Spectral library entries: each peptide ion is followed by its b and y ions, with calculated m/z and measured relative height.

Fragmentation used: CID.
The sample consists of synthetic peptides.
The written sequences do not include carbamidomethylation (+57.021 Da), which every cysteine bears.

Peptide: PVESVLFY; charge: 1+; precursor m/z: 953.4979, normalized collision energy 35
326.171; 39 [b3],
413.203; 12 [b4],
512.271; 27 [b5],
541.302; 1 [y4],
625.356; 85 [b6],
628.334; 3 [y5],
757.377; 1 [y6],
772.424; 100 [b7]

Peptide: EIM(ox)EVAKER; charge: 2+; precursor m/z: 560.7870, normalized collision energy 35
175.119; 15 [y1],
243.134; 4 [b2],
304.162; 22 [y2],
390.169; 7 [b3],
432.257; 37 [y3],
439.724; 85 [y7++],
496.266; 37 [y8++],
503.294; 100 [y4],
602.362; 48 [y5],
618.280; 7 [b5],
731.405; 48 [y6],
878.440; 26 [y7],
946.455; 7 [b8]

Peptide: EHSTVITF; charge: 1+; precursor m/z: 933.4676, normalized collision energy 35
267.134; 2 [y2],
354.141; 3 [b3],
455.188; 4 [b4],
479.286; 2 [y4],
554.257; 56 [b5],
580.334; 2 [y5],
667.366; 100 [y6],
768.389; 66 [b7],
804.425; 3 [y7]

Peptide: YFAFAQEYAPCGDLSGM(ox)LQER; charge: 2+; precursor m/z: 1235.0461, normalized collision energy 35
432.220; 2 [y3],
545.304; 3 [y4],
600.282; 2 [b5],
692.340; 1 [y5],
728.340; 3 [b6],
749.361; 6 [y6],
836.393; 7 [y7],
857.383; 4 [b7],
935.409; 2 [y16++],
949.477; 6 [y8],
970.927; 2 [y17++],
1020.446; 11 [b8],
1044.462; 2 [y18++],
1064.504; 3 [y9],
1079.980; 3 [y19++],
1091.483; 34 [b9],
1121.526; 6 [y10],
1281.556; 2 [y11],
1348.567; 2 [b11],
1378.609; 100 [y12],
1449.646; 30 [y13],
1520.615; 2 [b13],
1612.709; 11 [y14],
1633.699; 3 [b14],
1720.731; 2 [b15],
1741.752; 6 [y15],
1869.811; 3 [y16],
1924.788; 2 [b17],
1940.848; 3 [y17]

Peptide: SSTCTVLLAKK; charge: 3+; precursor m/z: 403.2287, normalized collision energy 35
147.113; 8 [y1],
175.071; 15 [b2],
230.168; 3 [y4++],
275.208; 2 [y2],
286.710; 10 [y5++],
336.244; 1 [y6++],
346.245; 8 [y3],
386.768; 9 [y7++],
459.329; 12 [y4],
466.784; 13 [y8++],
517.307; 100 [y9++],
531.287; 3 [b10++],
537.197; 3 [b5],
560.823; 16 [y10++],
572.413; 12 [y5],
636.266; 2 [b6],
772.529; 1 [y7]

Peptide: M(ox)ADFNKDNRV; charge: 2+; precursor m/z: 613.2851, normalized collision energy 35
219.080; 4 [b2],
334.107; 9 [b3],
388.230; 100 [y3],
446.735; 13 [y7++],
481.175; 4 [b4],
503.257; 18 [y4],
504.249; 20 [y8++],
539.767; 2 [y9++],
554.746; 18 [b9++],
595.218; 29 [b5],
631.352; 11 [y5],
745.395; 16 [y6],
838.340; 64 [b7],
892.464; 20 [y7],
1007.490; 9 [y8]

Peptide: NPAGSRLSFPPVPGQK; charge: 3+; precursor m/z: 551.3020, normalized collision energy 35
212.103; 10 [b2],
215.126; 1 [y4++],
275.171; 2 [y2],
283.140; 6 [b3],
313.187; 3 [y6++],
340.162; 2 [b4],
348.693; 3 [b7++],
361.713; 100 [y7++],
392.209; 9 [b8++],
427.194; 3 [b5],
429.246; 12 [y4],
435.248; 9 [y8++],
465.743; 28 [b9++],
478.764; 29 [y9++],
514.270; 27 [b10++],
528.314; 9 [y5],
535.306; 7 [y10++],
562.796; 3 [b11++],
583.295; 3 [b6],
612.330; 10 [b12++],
613.356; 7 [y11++],
625.367; 32 [y6],
656.872; 7 [y12++],
660.857; 3 [b13++],
685.383; 78 [y13++],
689.367; 6 [b14++],
696.379; 13 [b7],
720.902; 51 [y14++],
722.420; 46 [y7],
753.397; 9 [b15++],
769.428; 7 [y15++],
783.411; 8 [b8],
869.488; 5 [y8],
930.479; 28 [b9],
956.520; 3 [y9]

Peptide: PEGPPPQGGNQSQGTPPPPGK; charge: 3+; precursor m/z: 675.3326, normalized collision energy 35
204.134; 1 [y2],
227.103; 1 [b2],
284.124; 9 [b3],
296.676; 11 [y6++],
301.187; 7 [y3],
347.200; 2 [y7++],
381.177; 4 [b4],
398.240; 15 [y4],
439.740; 4 [y9++],
478.230; 11 [b5],
483.256; 2 [y10++],
495.293; 16 [y5],
547.285; 7 [y11++],
575.282; 4 [b6],
592.345; 100 [y6],
604.307; 12 [y12++],
632.818; 16 [y13++],
661.328; 26 [y14++],
693.393; 9 [y7],
703.341; 27 [b7],
750.414; 29 [y8],
760.362; 14 [b8],
773.884; 8 [y16++],
817.384; 4 [b9],
822.410; 6 [y17++],
870.937; 12 [y18++],
878.473; 6 [y9],
899.448; 6 [y19++],
931.427; 5 [b10],
965.505; 6 [y10],
1059.485; 8 [b11],
1146.517; 6 [b12],
1274.576; 4 [b13],
1432.645; 6 [b15]

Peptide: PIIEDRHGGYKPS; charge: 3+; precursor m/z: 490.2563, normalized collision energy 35
203.103; 7 [y2],
211.144; 9 [b2],
324.228; 4 [b3],
373.185; 2 [y7++],
431.233; 4 [b7++],
451.236; 19 [y8++],
453.271; 3 [b4],
459.743; 2 [b8++],
508.749; 9 [y9++],
551.282; 1 [y5],
568.298; 5 [b5],
569.786; 3 [b10++],
573.270; 15 [y10++],
608.304; 3 [y6],
629.812; 100 [y11++],
633.833; 11 [b11++],
682.359; 2 [b12++],
686.354; 16 [y12++],
745.363; 2 [y7]